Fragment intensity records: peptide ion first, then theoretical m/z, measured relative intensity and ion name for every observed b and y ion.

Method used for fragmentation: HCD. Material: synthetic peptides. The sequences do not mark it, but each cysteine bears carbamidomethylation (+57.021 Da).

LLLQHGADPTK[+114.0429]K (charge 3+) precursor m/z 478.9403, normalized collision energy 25
147.113 Th / 70 "y1"
227.175 Th / 190 "b2"
294.179 Th / 100 "y4(2+)"
389.251 Th / 30 "y2"
424.735 Th / 40 "b8(2+)"
473.261 Th / 50 "b9(2+)"
484.251 Th / 230 "y8(2+)"
490.298 Th / 10 "y3"
548.281 Th / 50 "y9(2+)"
587.351 Th / 230 "y4"
604.823 Th / 999 "y10(2+)"
661.365 Th / 490 "y11(2+)"
702.378 Th / 40 "y5"
773.415 Th / 20 "y6"
830.437 Th / 80 "y7"
848.462 Th / 50 "b8"
967.496 Th / 60 "y8"

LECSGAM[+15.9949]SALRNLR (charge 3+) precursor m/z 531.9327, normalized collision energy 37
175.119 Th / 949 "y1"
243.134 Th / 749 "b2"
288.203 Th / 100 "y2"
371.738 Th / 250 "y6(2+)"
402.246 Th / 200 "y3"
415.254 Th / 350 "y7(2+)"
488.771 Th / 200 "y8(2+)"
524.290 Th / 200 "y9(2+)"
552.801 Th / 500 "y10(2+)"
596.317 Th / 899 "y11(2+)"
676.332 Th / 999 "y12(2+)"
740.853 Th / 350 "y13(2+)"

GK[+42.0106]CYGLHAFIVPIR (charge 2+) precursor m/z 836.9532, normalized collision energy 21
175.119 Th / 80 "y1"
228.134 Th / 110 "b2"
385.256 Th / 999 "y3"
388.165 Th / 90 "b3"
484.324 Th / 490 "y4"
595.295 Th / 70 "b10(2+)"
721.334 Th / 260 "b6"
723.390 Th / 519 "y12(2+)"
744.477 Th / 330 "y6"
815.514 Th / 390 "y7"
858.393 Th / 270 "b7"
929.430 Th / 360 "b8"
952.573 Th / 629 "y8"
1122.678 Th / 250 "y10"
1189.582 Th / 420 "b10"
1285.742 Th / 140 "y11"
1288.651 Th / 869 "b11"
1445.772 Th / 150 "y12"
1498.787 Th / 90 "b13"